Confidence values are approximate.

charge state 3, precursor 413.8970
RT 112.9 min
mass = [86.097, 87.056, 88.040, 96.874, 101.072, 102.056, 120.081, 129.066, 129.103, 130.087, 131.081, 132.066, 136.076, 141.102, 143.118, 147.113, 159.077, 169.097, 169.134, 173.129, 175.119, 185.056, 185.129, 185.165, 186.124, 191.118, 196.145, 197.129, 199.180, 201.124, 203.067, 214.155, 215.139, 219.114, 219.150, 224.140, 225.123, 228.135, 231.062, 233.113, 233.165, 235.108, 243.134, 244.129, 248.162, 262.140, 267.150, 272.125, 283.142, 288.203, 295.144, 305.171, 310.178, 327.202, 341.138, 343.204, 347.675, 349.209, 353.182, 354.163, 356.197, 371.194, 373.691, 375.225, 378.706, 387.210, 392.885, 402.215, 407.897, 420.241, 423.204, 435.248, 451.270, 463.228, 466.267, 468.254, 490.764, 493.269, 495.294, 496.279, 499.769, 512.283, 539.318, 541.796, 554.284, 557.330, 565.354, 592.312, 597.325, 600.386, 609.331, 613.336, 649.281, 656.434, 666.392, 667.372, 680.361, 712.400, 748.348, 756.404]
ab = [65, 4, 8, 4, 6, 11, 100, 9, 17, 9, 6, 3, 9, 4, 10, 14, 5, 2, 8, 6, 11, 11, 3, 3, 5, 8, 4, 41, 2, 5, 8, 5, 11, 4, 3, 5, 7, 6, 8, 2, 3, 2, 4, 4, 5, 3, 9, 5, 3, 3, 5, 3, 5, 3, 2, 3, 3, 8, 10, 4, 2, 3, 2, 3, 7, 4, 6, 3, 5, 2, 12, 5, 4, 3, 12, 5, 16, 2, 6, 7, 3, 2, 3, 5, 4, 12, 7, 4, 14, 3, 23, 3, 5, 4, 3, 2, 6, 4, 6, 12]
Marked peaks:
147.113 → y1
310.178 → y2
495.294 → y3
609.331 → y4
305.171 → y4++
756.404 → y5
378.706 → y5++
435.248 → y6++
499.769 → y7++
371.194 → b3
129.103 → y1-H2O
130.087 → y1-NH3
592.312 → y4-NH3
490.764 → y7-H2O++
224.140 → b2-H2O
225.123 → b2-NH3
353.182 → b3-H2O
354.163 → b3-NH3
466.267 → b4-H2O
613.336 → b5-H2O
101.072 → a1
214.155 → a2
407.897 → parent-H2O+++
215.139 → internal IE-CO
243.134 → internal IE
463.228 → internal NK(+57.02)Y
86.097 → L/I immonium
87.056 → N immonium
102.056 → E immonium
120.081 → F immonium
136.076 → Y immonium
Possible identities:
* QIELFNK(+57.02)YK 0.90
Mods: carbamidomethylation on K7
Molecular formula: C58H90N14O16
Theoretical neutral mass: 1238.6659 Da
Error: +2.6 ppm
Cleavages seen: 7 of 8
Precursor neutral mass: 1238.669 Da

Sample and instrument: Sample details: organism: Synechococcus; treatment: cyanophage infection. Peptides were generated by digestion with trypsin. Fragmentation was carried out by HCD, with Q Exactive as the instrument.